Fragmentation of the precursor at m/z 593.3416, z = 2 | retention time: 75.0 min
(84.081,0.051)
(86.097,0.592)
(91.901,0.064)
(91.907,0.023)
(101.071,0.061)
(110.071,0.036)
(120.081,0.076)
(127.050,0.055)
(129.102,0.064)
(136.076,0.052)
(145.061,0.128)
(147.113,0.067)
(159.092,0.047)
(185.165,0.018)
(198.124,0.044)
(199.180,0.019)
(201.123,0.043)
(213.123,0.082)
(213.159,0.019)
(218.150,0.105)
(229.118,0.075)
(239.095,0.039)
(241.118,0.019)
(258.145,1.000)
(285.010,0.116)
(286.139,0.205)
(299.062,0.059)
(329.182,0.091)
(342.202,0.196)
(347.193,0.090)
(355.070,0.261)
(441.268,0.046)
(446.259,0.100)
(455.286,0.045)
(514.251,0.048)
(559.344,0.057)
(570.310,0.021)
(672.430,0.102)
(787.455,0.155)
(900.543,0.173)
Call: [+57.0215]-DLLDLLVEAK
Conf.: 0.60
Other contenders: D[+57.0215]LLDLLVEAK [0.15]
Localization is not certain.
Matched peaks for the first candidate: 84.081 K-NH3 immonium, 86.097 L/I immonium, 129.102 y1-H2O, 145.061 a1, 147.113 y1, 185.165 int(LV-CO), 201.123 y2-NH3, 213.159 int(LV), 218.150 y2, 229.118 int(LD), 258.145 a2, 286.139 b2, 329.182 y3-H2O, 342.202 int(LLD), 347.193 y3, 441.268 int(DLLV), 446.259 y4, 455.286 int(LLDL), 514.251 b4, 559.344 y5, 672.430 y6, 787.455 y7, 900.543 y8

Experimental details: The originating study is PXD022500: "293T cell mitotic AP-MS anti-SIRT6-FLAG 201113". The origin of the sample is Homo sapiens. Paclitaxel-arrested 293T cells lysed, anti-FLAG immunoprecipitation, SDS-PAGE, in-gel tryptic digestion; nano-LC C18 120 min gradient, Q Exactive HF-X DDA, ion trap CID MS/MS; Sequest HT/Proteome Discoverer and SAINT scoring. The sample: strain: HEK293T; material: cells; treatment: paclitaxel (mitotic arrest); time: mitosis; medium: DMEM with 10% fetal bovine serum; extract: anti-FLAG immunoprecipitation, in-gel digest. The digestion used trypsin. These are HCD spectra.